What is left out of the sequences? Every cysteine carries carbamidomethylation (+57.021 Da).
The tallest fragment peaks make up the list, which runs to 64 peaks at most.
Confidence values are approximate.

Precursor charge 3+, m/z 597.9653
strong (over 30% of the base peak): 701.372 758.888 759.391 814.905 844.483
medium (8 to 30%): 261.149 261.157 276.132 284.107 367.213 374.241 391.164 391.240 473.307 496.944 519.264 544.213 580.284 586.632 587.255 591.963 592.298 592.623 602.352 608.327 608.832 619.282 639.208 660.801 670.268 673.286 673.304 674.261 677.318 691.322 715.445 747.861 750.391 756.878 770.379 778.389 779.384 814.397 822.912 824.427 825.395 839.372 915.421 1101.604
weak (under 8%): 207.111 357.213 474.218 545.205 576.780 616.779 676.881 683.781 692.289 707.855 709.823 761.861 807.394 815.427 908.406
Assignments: no assignments
Sequence: unknown
Neutral mass: 1790.874 Da

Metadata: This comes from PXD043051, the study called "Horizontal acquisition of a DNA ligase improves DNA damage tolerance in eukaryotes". The sample was obtained from Adineta vaga. Conditions of this sample: material: whole animal soluble protein extract. The digest was prepared with trypsin. Instrument of acquisition: timsTOF Pro.